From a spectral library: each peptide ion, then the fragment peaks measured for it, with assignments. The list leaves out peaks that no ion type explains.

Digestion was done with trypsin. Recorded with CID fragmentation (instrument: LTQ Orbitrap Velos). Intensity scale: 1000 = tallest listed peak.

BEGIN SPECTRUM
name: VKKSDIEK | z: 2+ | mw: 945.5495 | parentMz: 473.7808
|| m/z || интенсивность || отнесение ||
|| 147.1127 || 39 || y1 ||
|| 228.1704 || 285 || b2 ||
|| 258.1450 || 30 || y2-H2O ||
|| 327.2022 || 37 || b6-H2O++ ||
|| 356.2655 || 37 || b3 ||
|| 389.2394 || 228 || y3 ||
|| 424.2473 || 296 || y7++ ||
|| 464.7788 || 220 || parent-H2O++ ||
|| 558.3246 || 224 || b5 ||
|| 573.2885 || 30 || y5-H2O ||
|| 591.2977 || 293 || y5 ||
|| 671.4120 || 38 || b6 ||
|| 701.3824 || 81 || y6-H2O ||
|| 719.3929 || 1000 || y6 ||
|| 800.4502 || 223 || b7 ||
END SPECTRUM
Confidence: 0.99

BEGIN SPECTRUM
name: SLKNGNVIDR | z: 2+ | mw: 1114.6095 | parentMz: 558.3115
|| m/z || интенсивность || отнесение ||
|| 173.1280 || 44 || a2 ||
|| 175.1187 || 148 || y1 ||
|| 290.1455 || 56 || y2 ||
|| 329.2202 || 44 || b3 ||
|| 403.2297 || 88 || y3 ||
|| 426.2333 || 42 || b4-NH3 ||
|| 443.2607 || 129 || b4 ||
|| 449.7399 || 167 || y8-NH3++ ||
|| 458.2532 || 1000 || y8++ ||
|| 502.2970 || 43 || y4 ||
|| 514.7966 || 49 || y9++ ||
|| 549.7994 || 139 || parent-NH3++ ||
|| 616.3413 || 39 || y5 ||
|| 673.3606 || 288 || y6 ||
|| 770.3779 || 46 || y7-NH3 ||
|| 787.4037 || 792 || y7 ||
|| 898.4710 || 43 || y8-NH3 ||
|| 915.5006 || 102 || y8 ||
|| 941.5038 || 130 || b9 ||
END SPECTRUM
Confidence: 0.99

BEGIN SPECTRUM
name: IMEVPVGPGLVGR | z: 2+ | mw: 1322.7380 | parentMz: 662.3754
|| m/z || интенсивность || отнесение ||
|| 217.1367 || 44 || a2 ||
|| 232.1403 || 13 || y2 ||
|| 245.1318 || 52 || b2 ||
|| 331.2082 || 27 || y3 ||
|| 360.1588 || 43 || internal MEV ||
|| 374.1740 || 213 || b3 ||
|| 426.2583 || 63 || y9++ ||
|| 444.2926 || 36 || y4 ||
|| 445.2478 || 135 || a4 ||
|| 473.2424 || 414 || b4 ||
|| 475.7925 || 52 || y10++ ||
|| 540.3141 || 37 || y11++ ||
|| 570.2955 || 27 || b5 ||
|| 598.3672 || 57 || y6 ||
|| 605.8336 || 13 || y12++ ||
|| 638.3673 || 19 || y7-NH3 ||
|| 655.3880 || 14 || y7 ||
|| 726.3853 || 37 || b7 ||
|| 754.4592 || 16 || y8 ||
|| 851.5085 || 1000 || y9 ||
|| 950.5760 || 64 || y10 ||
|| 993.5452 || 20 || b10 ||
|| 1079.6212 || 75 || y11 ||
|| 1092.6101 || 25 || b11 ||
END SPECTRUM
Confidence: 0.99

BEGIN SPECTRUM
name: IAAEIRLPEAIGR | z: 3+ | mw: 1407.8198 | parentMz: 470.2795
|| m/z || интенсивность || отнесение ||
|| 157.1332 || 51 || a2 ||
|| 175.1186 || 49 || y1 ||
|| 185.1281 || 101 || b2 ||
|| 321.6815 || 32 || y6++ ||
|| 385.2070 || 38 || b4 ||
|| 408.9056 || 40 || y11+++ ||
|| 456.2762 || 45 || y8++ ||
|| 498.2952 || 29 || b5 ||
|| 512.8159 || 119 || y9++ ||
|| 577.3373 || 108 || y10++ ||
|| 612.8553 || 1000 || y11++ ||
|| 648.3760 || 167 || y12++ ||
END SPECTRUM
Confidence: 0.99

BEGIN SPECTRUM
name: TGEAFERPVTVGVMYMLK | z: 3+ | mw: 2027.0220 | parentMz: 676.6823
|| m/z || интенсивность || отнесение ||
|| 359.1558 || 167 || b4 ||
|| 544.7726 || 335 || b10++ ||
|| 554.3015 || 244 || y4 ||
|| 585.2991 || 348 || b11-H2O++ ||
|| 594.3044 || 415 || b11++ ||
|| 622.8174 || 487 || b12++ ||
|| 663.3464 || 220 || b13-H2O++ ||
|| 685.3457 || 198 || y5 ||
|| 697.3893 || 217 || y12++ ||
|| 737.8676 || 155 || b14++ ||
|| 738.3700 || 163 || b14++ iso1 ||
|| 761.9088 || 608 || y13++ ||
|| 784.4143 || 234 || y6 ||
|| 835.4464 || 1000 || y14++ ||
|| 841.4318 || 946 || y7 ||
|| 870.9635 || 949 || y15++ ||
|| 935.4853 || 262 || y16++ ||
END SPECTRUM
Confidence: 0.99